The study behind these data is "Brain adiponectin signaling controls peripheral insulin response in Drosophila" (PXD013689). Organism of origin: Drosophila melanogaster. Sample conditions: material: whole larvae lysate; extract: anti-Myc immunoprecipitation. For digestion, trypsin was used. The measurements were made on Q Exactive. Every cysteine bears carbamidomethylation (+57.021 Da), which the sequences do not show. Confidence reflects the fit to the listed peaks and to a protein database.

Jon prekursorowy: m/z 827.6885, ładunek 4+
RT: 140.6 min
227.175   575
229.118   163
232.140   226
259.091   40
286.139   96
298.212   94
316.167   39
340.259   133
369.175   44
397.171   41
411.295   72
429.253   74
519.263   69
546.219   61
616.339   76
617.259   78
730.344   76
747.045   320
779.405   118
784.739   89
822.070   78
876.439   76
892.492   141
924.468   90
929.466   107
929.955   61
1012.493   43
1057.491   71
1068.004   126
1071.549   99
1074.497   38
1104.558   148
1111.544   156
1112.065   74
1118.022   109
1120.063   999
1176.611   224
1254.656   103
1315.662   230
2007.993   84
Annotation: 1120.063 -> y20 2+, 227.175 -> b2, 747.045 -> y20 3+, 1315.662 -> y12, 232.140 -> y2, 1176.611 -> y21 2+, 229.118 -> internal DL, 1111.544 -> y20-NH3 2+, 1104.558 -> y10, 892.492 -> y8, 340.259 -> b3, 779.405 -> y7, 929.466 -> y16 2+, 1254.656 -> y23 2+, 286.139 -> internal EGV, 298.212 -> internal LIA, 924.468 -> b17-NH3 2+, 784.739 -> y21 3+, 616.339 -> y6, 429.253 -> internal LIAM, 411.295 -> b4, 519.263 -> internal PGNLH, 259.091 -> internal EE, 316.167 -> internal IAM
Candidate: ILIAMEEGVIPGNLHYNKPNPDLYGLVDGR - good
Modified residues: none
Theoretical neutral mass: 3306.7071 Da
Precursor error: +5.4 ppm
Explained intensity: 79%
Bonds covered: 13 of 29
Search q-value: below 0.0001
Observed mass: 3306.725 Da
Residues the ladder does not order: M5-E7, G8-V9, P11-L14, H15-K18, P19-N20, P21-D22, G25-D28, G29-R30